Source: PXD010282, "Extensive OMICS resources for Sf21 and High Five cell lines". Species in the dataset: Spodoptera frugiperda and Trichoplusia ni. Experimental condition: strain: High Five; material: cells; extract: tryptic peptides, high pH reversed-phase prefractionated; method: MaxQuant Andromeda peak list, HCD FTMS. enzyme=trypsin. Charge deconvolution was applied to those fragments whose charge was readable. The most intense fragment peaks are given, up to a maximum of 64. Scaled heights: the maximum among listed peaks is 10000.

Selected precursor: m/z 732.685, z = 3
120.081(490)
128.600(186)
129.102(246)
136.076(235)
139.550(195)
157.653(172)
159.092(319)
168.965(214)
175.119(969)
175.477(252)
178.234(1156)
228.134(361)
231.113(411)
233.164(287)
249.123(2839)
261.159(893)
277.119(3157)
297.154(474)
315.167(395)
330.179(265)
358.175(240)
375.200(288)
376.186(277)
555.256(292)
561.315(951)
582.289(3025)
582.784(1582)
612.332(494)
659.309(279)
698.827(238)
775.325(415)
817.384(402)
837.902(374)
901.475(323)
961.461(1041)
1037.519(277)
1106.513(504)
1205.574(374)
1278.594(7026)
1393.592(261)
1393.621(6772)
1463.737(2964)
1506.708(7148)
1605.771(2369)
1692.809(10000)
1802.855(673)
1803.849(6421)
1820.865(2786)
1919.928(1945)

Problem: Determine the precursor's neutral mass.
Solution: Using (m/z − 1.00728) × 3, the mass is 2195.033 Da.

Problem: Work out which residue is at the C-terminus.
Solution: Arginine, written R.

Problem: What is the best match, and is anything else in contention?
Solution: EFVQSVLN(deam)DSSELADETRR (confidence 98%)

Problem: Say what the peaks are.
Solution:
- immonium F, 120.08
- y1, 175.12
- internal VQ, 228.13
- a2, 249.12
- b2, 277.12
- internal VQS-18, 297.15
- internal VQS, 315.17
- b3-18, 358.18
- internal FVQ, 375.20
- b3, 376.19
- y4, 561.32
- y10^2, 582.29
- y5-17, 659.31
- y15-18^2, 837.90
- y11, 1278.59
- y12, 1393.62
- y13, 1506.71
- y14, 1605.77
- y15, 1692.81
- y16-18, 1802.86
- y16-17, 1803.85
- y16, 1820.87
- y17, 1919.93

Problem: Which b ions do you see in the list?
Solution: b2 and b3.

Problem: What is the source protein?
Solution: Condensin complex subunit 3 (LOC113502750, A0A7E5WHQ5, Trichoplusia ni), residues 1192 to 1210.

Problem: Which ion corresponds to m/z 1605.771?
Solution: What appears at m/z 1605.771 is y14, namely the last 14 residues (VLNDSSELADETRR), charge 1+.

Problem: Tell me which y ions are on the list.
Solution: y1, y4, y10, y11, y12, y13, y14, y15, y16 and y17.